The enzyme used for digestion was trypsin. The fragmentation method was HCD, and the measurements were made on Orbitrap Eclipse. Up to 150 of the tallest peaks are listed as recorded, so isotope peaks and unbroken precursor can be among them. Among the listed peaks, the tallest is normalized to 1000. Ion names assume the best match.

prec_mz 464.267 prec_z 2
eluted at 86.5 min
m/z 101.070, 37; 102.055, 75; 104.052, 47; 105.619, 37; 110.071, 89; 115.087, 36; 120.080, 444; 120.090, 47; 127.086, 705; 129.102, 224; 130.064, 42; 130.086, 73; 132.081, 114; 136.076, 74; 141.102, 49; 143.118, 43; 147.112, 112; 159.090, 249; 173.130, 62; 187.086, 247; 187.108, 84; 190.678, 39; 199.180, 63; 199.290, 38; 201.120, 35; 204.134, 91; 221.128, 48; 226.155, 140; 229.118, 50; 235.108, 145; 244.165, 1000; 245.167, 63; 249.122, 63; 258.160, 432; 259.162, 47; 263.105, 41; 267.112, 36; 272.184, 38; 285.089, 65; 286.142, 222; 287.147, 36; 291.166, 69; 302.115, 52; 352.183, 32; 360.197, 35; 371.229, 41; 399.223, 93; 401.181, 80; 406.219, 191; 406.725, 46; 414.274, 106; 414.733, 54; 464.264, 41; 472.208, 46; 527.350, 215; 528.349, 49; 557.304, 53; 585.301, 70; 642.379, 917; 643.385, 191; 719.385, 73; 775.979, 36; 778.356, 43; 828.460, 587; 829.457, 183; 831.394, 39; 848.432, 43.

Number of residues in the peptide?
Length: 8 residues.

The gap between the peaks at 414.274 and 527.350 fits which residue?
The gap is 113.076, which matches leucine or isoleucine (L/I), residue mass 113.084.

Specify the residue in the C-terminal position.
That is lysine (K).

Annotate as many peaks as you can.
y1 +K 147.112; y2 +P 244.165; y4 +GL 414.274; y5 +L 527.350; y6 +D 642.379; y7 +W 828.460; y7²⁺ 414.733; b3 +VWD 401.181; y1-H2O 129.102; y1-NH3 130.086; y2-H2O 226.155; y7-NH3²⁺ 406.219; a2 258.160; precursor²⁺ 464.264; internal-DL 229.118; internal-WD 302.115; internal-DLGL 399.223; imm W 159.090; y2 iso1 245.167; a2 iso1 259.162; y5 iso1 528.349; y6 iso1 643.385; y7 iso1 829.457

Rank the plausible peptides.
VWDLGLPK (99%)

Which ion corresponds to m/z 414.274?
The peak at m/z 414.274 is y4: the last 4 residues (GLPK), charge 1+.

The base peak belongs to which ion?
The signal at m/z 244.165 is annotated y2: the last 2 residues (PK), charge 1+.

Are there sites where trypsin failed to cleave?
No missed sites.

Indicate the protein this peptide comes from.
Cyclin-dependent kinase inhibitor 1 (Cdkn1a, A0A9J7H8C1), residues 80 to 87; the same sequence is also encoded elsewhere (other genes: 1).